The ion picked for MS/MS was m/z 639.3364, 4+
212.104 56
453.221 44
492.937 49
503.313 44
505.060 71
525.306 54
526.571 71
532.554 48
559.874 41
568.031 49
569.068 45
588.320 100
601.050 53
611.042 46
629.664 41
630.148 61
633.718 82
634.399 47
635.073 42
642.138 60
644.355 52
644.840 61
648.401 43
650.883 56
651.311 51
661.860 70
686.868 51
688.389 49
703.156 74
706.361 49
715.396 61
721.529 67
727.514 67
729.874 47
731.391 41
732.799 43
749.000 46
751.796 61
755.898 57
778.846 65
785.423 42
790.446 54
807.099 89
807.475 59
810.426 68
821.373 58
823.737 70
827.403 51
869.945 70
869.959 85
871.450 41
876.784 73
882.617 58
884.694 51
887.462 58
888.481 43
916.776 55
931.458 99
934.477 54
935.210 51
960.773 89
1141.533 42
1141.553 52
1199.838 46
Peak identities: 588.32: b6, 931.46: b9, 869.96: y16++, 755.90: y14++, 934.48: y17++, 1141.55: y10, 651.31: y6, 706.36: y13++
Putative peptide: KSLGMAVEDLVAAKLVYDSWSSGK
Conf.: 90%
Other possibilities: nothing close
Modified residues: none
Calculated mass: 2553.3149 Da
Share of listed intensity explained: 15%
Bond coverage: 8 of 23
From protein: Ketimine reductase mu-crystallin (Crym, O54983)
Position in protein: 290-313

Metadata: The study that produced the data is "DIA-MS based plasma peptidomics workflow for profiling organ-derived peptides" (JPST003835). The biological material was derived from Mus musculus. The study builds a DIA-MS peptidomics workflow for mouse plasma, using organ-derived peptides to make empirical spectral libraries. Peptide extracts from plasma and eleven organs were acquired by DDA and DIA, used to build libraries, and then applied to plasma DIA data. Recorded for this sample: material: hippocampus; extract: endogenous peptide extract. Data were acquired on peptides that had not been treated with a protease. The instrument in this experiment was timsTOF HT.